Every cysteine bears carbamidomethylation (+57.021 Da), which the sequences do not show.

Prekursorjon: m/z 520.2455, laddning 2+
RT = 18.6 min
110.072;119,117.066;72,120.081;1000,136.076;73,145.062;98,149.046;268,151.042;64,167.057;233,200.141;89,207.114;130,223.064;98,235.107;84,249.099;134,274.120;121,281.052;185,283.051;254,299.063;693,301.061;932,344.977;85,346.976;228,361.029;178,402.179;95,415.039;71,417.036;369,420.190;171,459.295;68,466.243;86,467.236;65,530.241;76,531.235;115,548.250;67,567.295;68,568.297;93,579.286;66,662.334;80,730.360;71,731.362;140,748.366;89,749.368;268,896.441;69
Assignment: GSFSIQHTY - medium
Measured neutral mass: 1038.476 Da
Fragment annotation:
ion	m/z
y3 +HTY	420.19
y4 +Q	548.25
y6 +SI	748.37
b2 +GS	145.06
y3-H2O	402.18
y4-H2O	530.24
y6-H2O	730.36
b3-H2O	274.12
a2	117.07
internal SIQH	466.24
imm(H)	110.07
imm(F)	120.08
imm(Y)	136.08

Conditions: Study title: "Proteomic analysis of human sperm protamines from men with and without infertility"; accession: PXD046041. The sample under study is from Homo sapiens. The sample: material: sperm; extract: acid-extracted protamines, gel bands of protamine 1 and 2. The digest was prepared with trypsin. These spectra were measured on Orbitrap Fusion Lumos.